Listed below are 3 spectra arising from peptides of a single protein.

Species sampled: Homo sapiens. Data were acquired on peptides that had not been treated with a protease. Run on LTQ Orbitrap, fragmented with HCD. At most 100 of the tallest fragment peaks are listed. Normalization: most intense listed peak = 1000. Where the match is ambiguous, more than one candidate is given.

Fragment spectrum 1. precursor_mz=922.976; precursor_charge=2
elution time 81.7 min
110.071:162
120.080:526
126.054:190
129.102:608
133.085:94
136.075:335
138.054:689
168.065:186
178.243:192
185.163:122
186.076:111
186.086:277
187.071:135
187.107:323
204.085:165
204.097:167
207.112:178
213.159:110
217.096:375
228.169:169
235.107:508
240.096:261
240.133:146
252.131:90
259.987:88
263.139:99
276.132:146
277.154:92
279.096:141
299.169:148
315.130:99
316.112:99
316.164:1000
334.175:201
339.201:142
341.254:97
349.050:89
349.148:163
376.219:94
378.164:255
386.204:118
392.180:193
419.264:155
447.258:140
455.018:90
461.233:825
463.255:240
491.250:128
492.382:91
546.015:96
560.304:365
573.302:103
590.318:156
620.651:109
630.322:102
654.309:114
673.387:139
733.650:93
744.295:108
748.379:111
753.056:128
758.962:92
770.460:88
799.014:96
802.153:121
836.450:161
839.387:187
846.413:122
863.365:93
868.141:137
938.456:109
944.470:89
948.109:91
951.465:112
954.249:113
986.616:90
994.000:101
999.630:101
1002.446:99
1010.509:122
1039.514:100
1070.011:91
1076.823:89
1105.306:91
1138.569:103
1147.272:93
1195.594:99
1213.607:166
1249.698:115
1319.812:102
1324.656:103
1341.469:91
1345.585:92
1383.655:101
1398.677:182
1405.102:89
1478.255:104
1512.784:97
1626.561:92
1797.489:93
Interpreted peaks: [(204.097, "y2"), (461.233, "y4"), (560.304, "y5"), (673.387, "y6"), (836.450, "y7"), (951.465, "y8"), (1213.607, "y10"), (1398.677, "y12"), (235.107, "b2"), (334.175, "b3"), (447.258, "b4"), (1512.784, "b13"), (186.086, "y2-H2O"), (187.071, "y2-NH3"), (315.130, "y3-H2O"), (316.112, "y3-NH3"), (1195.594, "y10-H2O"), (217.096, "b2-H2O"), (316.164, "b3-H2O"), (207.112, "a2"), (419.264, "a4"), (299.169, "internal IGQ"), (341.254, "internal LVK"), (349.148, "internal GQY"), (376.219, "internal YLV"), (378.164, "internal YVD"), (386.204, "internal KEQ"), (392.180, "internal DYL"), (491.250, "internal VDYL"), (120.080, "imm F"), (136.075, "imm Y")]
Ranking:
  FSVIGQYVDYLVKEQG (99%)

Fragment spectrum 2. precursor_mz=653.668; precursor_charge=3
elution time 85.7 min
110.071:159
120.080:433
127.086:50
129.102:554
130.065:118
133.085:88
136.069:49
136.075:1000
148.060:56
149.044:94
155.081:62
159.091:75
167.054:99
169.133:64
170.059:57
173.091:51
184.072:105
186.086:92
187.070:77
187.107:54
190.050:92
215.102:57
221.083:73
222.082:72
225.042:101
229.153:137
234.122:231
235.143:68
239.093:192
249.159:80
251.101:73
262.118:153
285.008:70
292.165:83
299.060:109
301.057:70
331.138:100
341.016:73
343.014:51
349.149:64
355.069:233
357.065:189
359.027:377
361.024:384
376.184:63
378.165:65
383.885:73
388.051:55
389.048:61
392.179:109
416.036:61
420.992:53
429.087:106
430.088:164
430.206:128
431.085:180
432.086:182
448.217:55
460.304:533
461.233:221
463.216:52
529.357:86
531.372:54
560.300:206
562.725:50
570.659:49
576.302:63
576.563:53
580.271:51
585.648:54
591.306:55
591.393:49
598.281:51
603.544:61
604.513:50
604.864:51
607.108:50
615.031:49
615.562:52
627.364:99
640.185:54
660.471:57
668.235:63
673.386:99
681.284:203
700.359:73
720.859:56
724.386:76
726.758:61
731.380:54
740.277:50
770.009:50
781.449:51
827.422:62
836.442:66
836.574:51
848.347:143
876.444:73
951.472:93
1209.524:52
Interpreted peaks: [(461.233, "y4"), (560.300, "y5"), (673.386, "y6"), (836.442, "y7"), (951.472, "y8"), (262.118, "b2"), (349.149, "b3"), (448.217, "b4"), (186.086, "y2-H2O"), (187.070, "y2-NH3"), (331.138, "b3-H2O"), (430.206, "b4-H2O"), (234.122, "a2"), (378.165, "internal YVD"), (392.179, "internal DYL"), (120.080, "imm F"), (136.075, "imm Y")]
Ranking:
  NFSVIGQYVDYLVKEQG (99%)

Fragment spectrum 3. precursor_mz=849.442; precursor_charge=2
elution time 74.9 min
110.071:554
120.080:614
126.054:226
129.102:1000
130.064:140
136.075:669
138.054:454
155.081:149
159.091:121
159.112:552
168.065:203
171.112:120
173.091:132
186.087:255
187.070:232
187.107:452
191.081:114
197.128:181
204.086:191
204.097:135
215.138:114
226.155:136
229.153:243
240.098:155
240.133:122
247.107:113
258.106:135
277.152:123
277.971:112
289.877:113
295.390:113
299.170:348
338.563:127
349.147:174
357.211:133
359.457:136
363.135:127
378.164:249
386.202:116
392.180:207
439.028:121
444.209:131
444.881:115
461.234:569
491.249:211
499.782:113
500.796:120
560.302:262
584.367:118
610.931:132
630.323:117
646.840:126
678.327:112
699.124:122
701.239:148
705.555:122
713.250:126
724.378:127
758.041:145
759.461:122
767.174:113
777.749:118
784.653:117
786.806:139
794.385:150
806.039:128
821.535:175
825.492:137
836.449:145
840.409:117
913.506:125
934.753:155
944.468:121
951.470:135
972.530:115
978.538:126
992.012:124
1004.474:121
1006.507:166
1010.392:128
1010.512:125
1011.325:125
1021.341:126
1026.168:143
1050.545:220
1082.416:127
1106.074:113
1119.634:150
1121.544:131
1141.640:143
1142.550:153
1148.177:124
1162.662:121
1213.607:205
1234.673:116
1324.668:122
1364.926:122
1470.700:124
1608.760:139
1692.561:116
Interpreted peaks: [(204.097, "y2"), (461.234, "y4"), (560.302, "y5"), (836.449, "y7"), (951.470, "y8"), (1050.545, "y9"), (1213.607, "y10"), (187.107, "b2"), (357.211, "b4"), (186.087, "y2-H2O"), (187.070, "y2-NH3"), (444.209, "y4-NH3"), (630.323, "b6-H2O"), (1121.544, "b10-NH3"), (159.112, "a2"), (299.170, "internal IGQ"), (349.147, "internal GQY"), (378.164, "internal YVD"), (386.202, "internal KEQ"), (392.180, "internal DYL"), (491.249, "internal VDYL"), (136.075, "imm Y")]
Ranking:
  SVIGQYVDYLVKEQG (99%)

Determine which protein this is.
N-acetylneuraminate lyase (NPL, Q9BXD5).

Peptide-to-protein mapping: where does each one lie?
NFSVIGQYVDYLVKEQG (26-42), FSVIGQYVDYLVKEQG (27-42), SVIGQYVDYLVKEQG (28-42).

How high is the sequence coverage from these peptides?
Sequence coverage is 5% (17 of 320 residues).